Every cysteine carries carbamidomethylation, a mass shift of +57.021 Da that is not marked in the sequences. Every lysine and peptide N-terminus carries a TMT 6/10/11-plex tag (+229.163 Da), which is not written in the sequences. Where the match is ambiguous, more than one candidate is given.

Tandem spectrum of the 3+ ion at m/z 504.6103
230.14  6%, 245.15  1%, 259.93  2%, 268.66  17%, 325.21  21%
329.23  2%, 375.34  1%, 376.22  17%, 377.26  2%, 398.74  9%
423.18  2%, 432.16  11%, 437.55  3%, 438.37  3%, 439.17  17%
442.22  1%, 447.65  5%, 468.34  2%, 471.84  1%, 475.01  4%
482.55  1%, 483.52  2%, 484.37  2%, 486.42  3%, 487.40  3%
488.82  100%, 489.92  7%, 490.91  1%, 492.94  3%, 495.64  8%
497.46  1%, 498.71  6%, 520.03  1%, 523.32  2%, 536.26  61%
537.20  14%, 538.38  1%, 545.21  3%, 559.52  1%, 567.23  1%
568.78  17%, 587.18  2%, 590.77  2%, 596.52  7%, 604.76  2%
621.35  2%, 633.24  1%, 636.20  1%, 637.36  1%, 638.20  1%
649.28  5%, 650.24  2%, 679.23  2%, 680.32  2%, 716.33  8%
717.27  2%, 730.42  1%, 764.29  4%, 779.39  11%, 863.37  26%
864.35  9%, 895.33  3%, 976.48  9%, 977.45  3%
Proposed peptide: EDIEFICK - 90% or EMM[Oxidation]LLLPTYR - 10%
The fragments do not clearly separate these candidates.
Calculated mass: 1510.8107 Da
Explained intensity: 70%
Backbone bonds with an ion: 4 of 7
Observed mass: 1510.809 Da
What each peak is (first sequence):
230.14  6% ?, 245.15  1% ?, 259.93  2% ?, 268.66  17% y2++, 325.21  21% y3++
329.23  2% ?, 375.34  1% ?, 376.22  17% y1, 377.26  2% y1 13C, 398.74  9% y4++
423.18  2% ?, 432.16  11% b5++, 437.55  3% ?, 438.37  3% ?, 439.17  17% ?
442.22  1% ?, 447.65  5% ?, 468.34  2% ?, 471.84  1% ?, 475.01  4% ?
482.55  1% ?, 483.52  2% ?, 484.37  2% ?, 486.42  3% ?, 487.40  3% ?
488.82  100% b6++, 489.92  7% ?, 490.91  1% ?, 492.94  3% ?, 495.64  8% ?
497.46  1% ?, 498.71  6% precursor-H2O+++, 520.03  1% ?, 523.32  2% ?, 536.26  61% y2
537.20  14% y2 13C, 538.38  1% ?, 545.21  3% ?, 559.52  1% ?, 567.23  1% ?
568.78  17% ?, 587.18  2% ?, 590.77  2% ?, 596.52  7% ?, 604.76  2% ?
621.35  2% ?, 633.24  1% ?, 636.20  1% ?, 637.36  1% ?, 638.20  1% ?
649.28  5% y3, 650.24  2% y3 13C, 679.23  2% ?, 680.32  2% ?, 716.33  8% b4
717.27  2% b4 13C, 730.42  1% ?, 764.29  4% ?, 779.39  11% y4-NH3, 863.37  26% b5
864.35  9% b5 13C, 895.33  3% ?, 976.48  9% b6, 977.45  3% b6 13C

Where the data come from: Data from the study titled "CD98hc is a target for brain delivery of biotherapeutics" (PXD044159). Species sampled: Homo sapiens. The proteins underwent trypsin digestion. Fragmentation was carried out by CID, with Orbitrap Fusion as the instrument. Fragments were measured at unit resolution, so match them within 0.5 m/z.